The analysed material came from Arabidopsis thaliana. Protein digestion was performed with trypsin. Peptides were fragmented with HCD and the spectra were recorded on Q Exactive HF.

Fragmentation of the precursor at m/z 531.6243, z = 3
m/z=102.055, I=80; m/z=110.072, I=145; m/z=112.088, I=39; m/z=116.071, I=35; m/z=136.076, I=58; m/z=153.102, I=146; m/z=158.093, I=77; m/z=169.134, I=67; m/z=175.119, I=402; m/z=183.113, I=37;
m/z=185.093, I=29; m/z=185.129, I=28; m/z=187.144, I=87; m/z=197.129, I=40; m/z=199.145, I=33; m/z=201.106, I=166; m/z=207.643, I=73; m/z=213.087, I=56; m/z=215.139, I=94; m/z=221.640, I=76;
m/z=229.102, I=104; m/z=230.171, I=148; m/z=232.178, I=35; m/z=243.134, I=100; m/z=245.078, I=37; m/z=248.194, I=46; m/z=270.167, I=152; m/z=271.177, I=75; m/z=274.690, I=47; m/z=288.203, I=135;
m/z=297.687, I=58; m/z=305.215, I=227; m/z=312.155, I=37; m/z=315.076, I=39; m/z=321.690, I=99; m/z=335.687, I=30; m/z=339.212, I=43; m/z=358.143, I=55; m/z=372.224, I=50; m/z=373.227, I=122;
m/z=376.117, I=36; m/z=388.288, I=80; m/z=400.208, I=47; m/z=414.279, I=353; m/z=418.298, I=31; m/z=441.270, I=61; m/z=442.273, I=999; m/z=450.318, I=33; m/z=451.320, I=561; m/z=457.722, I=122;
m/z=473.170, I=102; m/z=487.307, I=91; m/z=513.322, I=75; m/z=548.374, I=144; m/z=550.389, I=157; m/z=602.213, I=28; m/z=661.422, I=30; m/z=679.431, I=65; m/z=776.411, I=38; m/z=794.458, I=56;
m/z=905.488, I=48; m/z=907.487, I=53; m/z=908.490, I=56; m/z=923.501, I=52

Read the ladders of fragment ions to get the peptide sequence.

For the precursor at m/z 531.6243 in charge state 3+, the neutral mass is 1591.851 Da.

y series, C-terminal residue first, counted from water plus a proton (19.018):
y1 451.320: +432.302 = K(+304.21)
y2 550.389: +99.069 = V
y3 679.431: +129.042 = E
y4 794.458: +115.027 = D
y5 923.501: +129.043 = E
From the last y ion to the intact peptide (MH+): 669.36 = an unassigned stretch

The steps fix <669.36>EDEVK[+304.2071], where a mass stands for residues that they leave open.

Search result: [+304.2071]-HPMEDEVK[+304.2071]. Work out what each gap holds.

669.36: [+304.2071]-HPM, 669.359 by calculation
Its calculated mass is 1591.853 Da, and the precursor gives 1591.851.

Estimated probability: 99%
Fragment assignments: y1 +K[+304.2071] = 451.320; y2 +V = 550.389; y3 +E = 679.431; y4 +D = 794.458; y5 +E = 923.501; b1 +[+304.2071]-H = 442.273; b1^2 = 221.640; b2^2 +P = 270.167; b3^2 +M = 335.687; b4^2 +E = 400.208; b5^2 +D = 457.722; y3-18 = 661.422; y5-18 = 905.488; a1 = 414.279; int. PM-28 = 201.106; int. PM = 229.102; int. ED = 245.078; int. PME = 358.143; int. MED = 376.117; int. PMED = 473.170; int. PMEDE = 602.213; E immonium = 102.055; H immonium = 110.072; tag ion = 305.215